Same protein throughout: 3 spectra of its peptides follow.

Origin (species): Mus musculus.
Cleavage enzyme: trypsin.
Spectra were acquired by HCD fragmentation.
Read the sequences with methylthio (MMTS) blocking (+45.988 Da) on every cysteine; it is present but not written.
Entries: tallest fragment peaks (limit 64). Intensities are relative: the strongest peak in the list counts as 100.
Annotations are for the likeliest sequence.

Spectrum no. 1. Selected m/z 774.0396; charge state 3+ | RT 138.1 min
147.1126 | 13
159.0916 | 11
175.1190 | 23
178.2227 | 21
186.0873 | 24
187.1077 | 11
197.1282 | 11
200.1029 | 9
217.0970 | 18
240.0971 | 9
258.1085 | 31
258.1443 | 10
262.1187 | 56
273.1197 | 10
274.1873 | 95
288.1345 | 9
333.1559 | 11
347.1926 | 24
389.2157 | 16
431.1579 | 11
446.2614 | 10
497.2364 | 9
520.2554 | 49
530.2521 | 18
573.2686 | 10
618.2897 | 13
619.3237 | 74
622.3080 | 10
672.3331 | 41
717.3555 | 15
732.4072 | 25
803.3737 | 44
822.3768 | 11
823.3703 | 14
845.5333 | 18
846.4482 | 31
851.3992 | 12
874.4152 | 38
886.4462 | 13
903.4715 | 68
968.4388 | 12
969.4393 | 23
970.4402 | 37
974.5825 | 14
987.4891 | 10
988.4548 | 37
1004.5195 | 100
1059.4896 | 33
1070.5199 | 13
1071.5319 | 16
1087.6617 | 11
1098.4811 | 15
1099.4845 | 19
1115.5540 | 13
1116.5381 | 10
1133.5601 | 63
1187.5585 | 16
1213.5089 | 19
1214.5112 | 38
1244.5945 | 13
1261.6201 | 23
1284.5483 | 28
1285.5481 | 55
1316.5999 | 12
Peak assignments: [(175.1190, "y(1) +R"), (274.1873, "y(2) +V"), (389.2157, "y(3) +D"), (520.2554, "y(4) +M"), (619.3237, "y(5) +V"), (732.4072, "y(6) +L"), (846.4482, "y(7) +N"), (903.4715, "y(8) +G"), (1004.5195, "y(9) +T"), (1133.5601, "y(10) +E"), (1261.6201, "y(11) +Q"), (573.2686, "b(4)"), (672.3331, "b(5) +V"), (803.3737, "b(6) +M"), (874.4152, "b(7) +A"), (988.4548, "b(8) +N"), (1059.4896, "b(9) +A"), (530.2521, "b(9)^2+"), (1187.5585, "b(10) +Q"), (1316.5999, "b(11) +E"), (851.3992, "b(15)^2+"), (886.4462, "y(8)-NH3"), (987.4891, "y(9)-NH3"), (1115.5540, "y(10)-H2O"), (1116.5381, "y(10)-NH3"), (1244.5945, "y(11)-NH3"), (622.3080, "y(11)-H2O^2+"), (970.4402, "b(8)-H2O"), (186.0873, "int. AN"), (200.1029, "int. AQ"), (240.0971, "int. QE-H2O"), (258.1085, "int. QE"), (273.1197, "int. TGN"), (159.0916, "imm W")]
Proposed sequence: KWEEVMANAQETGNLVMDVR (prob. 99%)
Probably mixed in: FNADEFEDMVAEK, charge 2, m/z 772.83; its peaks: y(1) 147.1126, b(2) 262.1187, b(3) 333.1559, y(3) 347.1926, y(4) 446.2614, y(8) 968.4388

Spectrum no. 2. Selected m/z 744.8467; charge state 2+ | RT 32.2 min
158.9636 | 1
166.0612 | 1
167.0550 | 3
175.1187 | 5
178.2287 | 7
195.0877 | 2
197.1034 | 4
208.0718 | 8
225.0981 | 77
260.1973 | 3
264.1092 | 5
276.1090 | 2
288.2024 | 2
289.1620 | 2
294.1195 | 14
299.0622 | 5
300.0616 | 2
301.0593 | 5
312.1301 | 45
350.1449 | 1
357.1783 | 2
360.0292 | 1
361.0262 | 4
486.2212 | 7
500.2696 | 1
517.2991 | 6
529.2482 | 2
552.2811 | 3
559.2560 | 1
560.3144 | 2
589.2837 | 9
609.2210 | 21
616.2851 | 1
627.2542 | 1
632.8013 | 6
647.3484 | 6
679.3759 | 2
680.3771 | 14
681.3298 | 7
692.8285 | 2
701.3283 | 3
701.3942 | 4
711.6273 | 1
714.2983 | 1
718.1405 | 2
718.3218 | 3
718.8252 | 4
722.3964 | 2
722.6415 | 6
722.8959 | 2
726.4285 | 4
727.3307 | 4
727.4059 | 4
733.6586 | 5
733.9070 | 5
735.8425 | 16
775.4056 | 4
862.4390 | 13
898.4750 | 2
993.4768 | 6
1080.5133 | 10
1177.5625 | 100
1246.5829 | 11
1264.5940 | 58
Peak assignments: [(175.1187, "y(1) +R"), (288.2024, "y(2) +L"), (560.3144, "y(5) +GSQ"), (647.3484, "y(6) +S"), (775.4056, "y(7) +Q"), (862.4390, "y(8) +S"), (993.4768, "y(9) +M"), (1080.5133, "y(10) +S"), (1177.5625, "y(11) +P"), (589.2837, "y(11)^2+"), (1264.5940, "y(12) +S"), (632.8013, "y(12)^2+"), (701.3283, "y(13)^2+ +H"), (225.0981, "b(2) +SH"), (312.1301, "b(3) +S"), (627.2542, "b(6) +PSM"), (1246.5829, "y(12)-H2O"), (294.1195, "b(3)-H2O"), (197.1034, "a(2)"), (735.8425, "precursor-H2O^2+")]
Proposed sequence: SHSPSMSQSGSQLR (prob. 99%)

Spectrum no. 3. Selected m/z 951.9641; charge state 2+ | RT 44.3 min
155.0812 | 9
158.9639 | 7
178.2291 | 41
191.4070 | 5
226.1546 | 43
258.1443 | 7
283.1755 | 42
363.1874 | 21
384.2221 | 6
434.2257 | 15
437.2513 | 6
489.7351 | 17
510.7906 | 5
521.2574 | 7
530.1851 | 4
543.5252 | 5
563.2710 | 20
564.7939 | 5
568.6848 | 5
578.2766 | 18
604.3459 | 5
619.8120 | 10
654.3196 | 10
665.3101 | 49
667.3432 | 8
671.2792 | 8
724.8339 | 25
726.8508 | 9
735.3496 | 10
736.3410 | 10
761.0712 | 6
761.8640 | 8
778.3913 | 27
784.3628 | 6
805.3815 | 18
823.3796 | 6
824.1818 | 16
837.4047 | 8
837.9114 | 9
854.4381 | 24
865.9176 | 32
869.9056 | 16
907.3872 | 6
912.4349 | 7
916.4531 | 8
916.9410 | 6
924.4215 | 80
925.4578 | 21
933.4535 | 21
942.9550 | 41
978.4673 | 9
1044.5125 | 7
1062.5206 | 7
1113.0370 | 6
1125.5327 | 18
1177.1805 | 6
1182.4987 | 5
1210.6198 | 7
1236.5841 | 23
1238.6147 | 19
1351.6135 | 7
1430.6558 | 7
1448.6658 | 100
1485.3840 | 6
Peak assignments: [(363.1874, "y(3) +SEK"), (434.2257, "y(4) +A"), (521.2574, "y(5) +S"), (578.2766, "y(6) +G"), (665.3101, "y(7) +S"), (778.3913, "y(8) +I"), (925.4578, "y(9) +F"), (1062.5206, "y(10) +H"), (1236.5841, "y(12) +SS"), (1351.6135, "y(13) +D"), (1448.6658, "y(14) +P"), (724.8339, "y(14)^2+"), (837.4047, "y(16)^2+ +PK"), (865.9176, "y(17)^2+ +G"), (916.4531, "y(18)^2+ +T"), (667.3432, "b(7)"), (978.4673, "b(10) +SSH"), (489.7351, "b(10)^2+"), (1125.5327, "b(11) +F"), (563.2710, "b(11)^2+"), (1238.6147, "b(12) +I"), (619.8120, "b(12)^2+"), (735.3496, "b(15)^2+ +SGS"), (258.1443, "y(2)-H2O"), (1044.5125, "y(10)-H2O"), (1430.6558, "y(14)-H2O"), (155.0812, "b(2)-H2O"), (437.2513, "b(5)-H2O"), (654.3196, "b(13)-H2O^2+"), (726.8508, "b(15)-NH3^2+"), (761.8640, "b(16)-H2O^2+"), (805.3815, "b(17)-H2O^2+"), (869.9056, "b(18)-H2O^2+"), (1210.6198, "a(12)"), (942.9550, "precursor-H2O^2+"), (226.1546, "int. PK"), (283.1755, "int. GPK"), (384.2221, "int. TGPK"), (671.2792, "int. PDSSHF"), (837.9114, "y(16)^2+ 13C")]
Proposed sequence: ATGPKPDSSHFISGSASEK (prob. 99%)

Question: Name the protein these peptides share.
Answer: LIM domain only 7 (Lmo7, A0AAQ4VMW3).